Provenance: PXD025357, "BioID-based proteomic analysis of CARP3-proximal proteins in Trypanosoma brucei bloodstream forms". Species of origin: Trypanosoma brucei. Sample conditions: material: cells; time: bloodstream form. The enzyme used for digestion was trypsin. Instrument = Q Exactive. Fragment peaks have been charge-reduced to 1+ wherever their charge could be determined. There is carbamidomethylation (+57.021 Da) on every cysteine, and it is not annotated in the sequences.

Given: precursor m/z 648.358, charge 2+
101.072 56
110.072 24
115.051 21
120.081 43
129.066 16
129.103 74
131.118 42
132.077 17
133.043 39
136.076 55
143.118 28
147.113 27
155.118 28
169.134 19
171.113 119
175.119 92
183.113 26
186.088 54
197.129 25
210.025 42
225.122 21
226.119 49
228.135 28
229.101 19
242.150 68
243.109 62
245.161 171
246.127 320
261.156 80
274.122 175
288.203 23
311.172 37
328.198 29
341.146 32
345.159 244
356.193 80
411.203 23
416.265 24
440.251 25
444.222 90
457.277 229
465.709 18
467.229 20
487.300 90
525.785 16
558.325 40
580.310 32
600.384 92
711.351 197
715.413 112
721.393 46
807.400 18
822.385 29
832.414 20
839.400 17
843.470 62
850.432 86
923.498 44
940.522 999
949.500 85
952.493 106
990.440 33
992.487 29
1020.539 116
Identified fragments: y(1) = 175.12 | y(2) = 288.20 | y(3) = 416.27 | y(4) = 487.30 | y(5) = 600.38 | y(6) = 715.41 | y(7) = 843.47 | y(8) = 940.52 | b(2) = 171.11 | b(3) = 228.14 | b(4) = 356.19 | y(8)-NH3 = 923.50 | y(9)-H2O 2+ = 525.79 | a(2) = 143.12 | a(4) = 328.20 | int GGQ = 243.11 | int PQD = 341.15 | Q immonium = 101.07
Putative IDs:
- LGGQPQDIAQIR | very high
Molecular formula: C55H94N18O18
Calculated monoisotopic mass: 1294.6993 Da
Backbone bonds with an ion: 10 of 11
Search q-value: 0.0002
Protein: Uncharacterized protein (Tb11.01.1670, Q383T8)
Position in protein: 330-341
Residues whose order the peaks leave open: L1-G2